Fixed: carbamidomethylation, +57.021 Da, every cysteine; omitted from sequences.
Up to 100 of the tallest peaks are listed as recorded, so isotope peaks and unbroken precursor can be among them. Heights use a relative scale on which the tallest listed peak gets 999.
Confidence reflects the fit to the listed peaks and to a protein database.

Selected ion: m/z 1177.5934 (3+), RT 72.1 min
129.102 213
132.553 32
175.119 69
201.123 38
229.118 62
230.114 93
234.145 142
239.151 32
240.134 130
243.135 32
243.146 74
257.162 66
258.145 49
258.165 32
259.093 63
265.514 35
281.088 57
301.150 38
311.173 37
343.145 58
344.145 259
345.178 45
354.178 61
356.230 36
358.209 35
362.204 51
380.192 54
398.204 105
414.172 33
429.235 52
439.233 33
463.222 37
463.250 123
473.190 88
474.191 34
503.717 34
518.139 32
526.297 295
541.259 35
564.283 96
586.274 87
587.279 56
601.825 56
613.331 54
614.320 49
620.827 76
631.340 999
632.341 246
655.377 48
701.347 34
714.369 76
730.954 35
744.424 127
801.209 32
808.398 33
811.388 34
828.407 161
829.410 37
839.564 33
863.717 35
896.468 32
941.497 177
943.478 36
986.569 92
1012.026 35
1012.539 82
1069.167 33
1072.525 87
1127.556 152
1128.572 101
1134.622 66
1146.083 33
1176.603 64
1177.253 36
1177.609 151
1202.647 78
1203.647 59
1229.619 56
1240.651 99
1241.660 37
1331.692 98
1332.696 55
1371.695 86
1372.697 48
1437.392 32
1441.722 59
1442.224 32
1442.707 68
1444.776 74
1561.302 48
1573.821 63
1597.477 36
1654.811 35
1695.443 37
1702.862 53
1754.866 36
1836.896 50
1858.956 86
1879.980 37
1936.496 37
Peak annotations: y2 +KS at 234.145 | y3 +Q at 362.204 | y4 +T at 463.250 | y6 +PA at 631.340 | y7 +I at 744.424 | y9 +NK at 986.569 | y11 +SE at 1202.647 | y11 2+ at 601.825 | y12 +E at 1331.692 | y13 +L at 1444.776 | y14 +E at 1573.821 | y15 +E at 1702.862 | y17 +GV at 1858.956 | b2 +ID at 229.118 | b3 +D at 344.145 | b5 +LE at 586.274 | b6 +K at 714.369 | b7 +N at 828.407 | b8 +I at 941.497 | b9 +A at 1012.539 | b10 +D at 1127.556 | b10 2+ at 564.283 | b11 +L at 1240.651 | b11 2+ at 620.827 | b12 +M at 1371.695 | y3-NH3 at 345.178 | y6-H2O at 613.331 | y6-NH3 at 614.320 | b7-NH3 at 811.388 | b15-NH3 at 1654.811 | b26-NH3 2+ at 1441.722 | a2 at 201.123 | internal-TQ at 230.114 | internal-EK-H2O at 240.134 | internal-LE at 243.135 | internal-KN at 243.146 | internal-QK at 257.162 | internal-EK at 258.145 | internal-EE at 259.093 | internal-TQA at 301.150 | internal-KNI at 356.230 | internal-TQK at 358.209 | internal-PATQ at 398.204 | internal-DDLE at 473.190 | internal-PATQK at 526.297 | internal-DDLE isotope at 474.191 | b5 isotope at 587.279 | y6 isotope at 632.341 | b7 isotope at 829.410 | y11 isotope at 1203.647 | b11 isotope at 1241.660 | y12 isotope at 1332.696 | b12 isotope at 1372.697 | b26-NH3 2+ isotope at 1442.224
Rank 1: IDDLEKNIADLMTQAGVEELESENKIPATQKS picked at isotope +1 (90%)
Formula: C149H249N39O57S
Monoisotopic mass: 3528.7505 Da
Matched intensity: 70%
Bond coverage: 22 of 31
Species: Homo sapiens

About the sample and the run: The sample was prepared from Homo sapiens. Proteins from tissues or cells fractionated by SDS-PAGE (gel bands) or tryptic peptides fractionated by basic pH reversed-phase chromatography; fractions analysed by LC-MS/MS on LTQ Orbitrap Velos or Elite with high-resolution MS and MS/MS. Recorded for this sample: clinical group: histologically normal; time: fetal; material: ovary; extract: basic reversed-phase peptide fractionation; method: basic reversed-phase fractionation, LTQ Orbitrap Elite; fraction: 21. Ion dissociation was performed by HCD.